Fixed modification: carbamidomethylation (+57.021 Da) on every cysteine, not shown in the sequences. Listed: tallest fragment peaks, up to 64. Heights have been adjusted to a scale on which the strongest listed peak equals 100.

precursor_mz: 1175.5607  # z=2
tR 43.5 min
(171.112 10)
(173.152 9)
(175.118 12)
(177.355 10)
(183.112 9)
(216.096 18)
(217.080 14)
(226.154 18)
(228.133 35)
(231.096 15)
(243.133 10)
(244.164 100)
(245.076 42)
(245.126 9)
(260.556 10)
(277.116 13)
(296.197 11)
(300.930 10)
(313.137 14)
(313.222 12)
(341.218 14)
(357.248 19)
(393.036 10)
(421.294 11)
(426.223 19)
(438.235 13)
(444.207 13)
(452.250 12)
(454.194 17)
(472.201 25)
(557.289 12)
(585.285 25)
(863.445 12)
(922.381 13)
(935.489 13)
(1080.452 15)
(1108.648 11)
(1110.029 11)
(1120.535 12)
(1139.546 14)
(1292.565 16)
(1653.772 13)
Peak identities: 244.164 y2 +PK, 357.248 y3 +I, 863.445 y7, 245.076 b2 +DE, 472.201 b5 +IGG, 585.285 b6 +L, 226.154 y2-H2O, 454.194 b5-H2O, 217.080 a2, 444.207 a5, 557.289 a6, 228.133 internal IGG, 341.218 internal IGGL
ID: DEIGGLLSETNTGEATEFEIPK (confidence 90%)
Modifications: none | Molecular formula: C101H160N24O40 | Share of listed intensity explained: 49% | Cleavages seen: 6 of 21 | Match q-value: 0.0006 | Species: Flavobacterium johnsoniae | Order not shown by the fragments: D1-E2, I3-G5, L7-A15, T16-E19, P21-K22

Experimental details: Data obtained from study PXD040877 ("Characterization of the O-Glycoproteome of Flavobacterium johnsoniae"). Taxonomy: Flavobacterium johnsoniae UW101. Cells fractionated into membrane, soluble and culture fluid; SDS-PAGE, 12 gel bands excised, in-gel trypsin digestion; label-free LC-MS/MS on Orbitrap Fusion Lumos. The peptides result from digestion with trypsin. Instrument of acquisition: Orbitrap Fusion Lumos.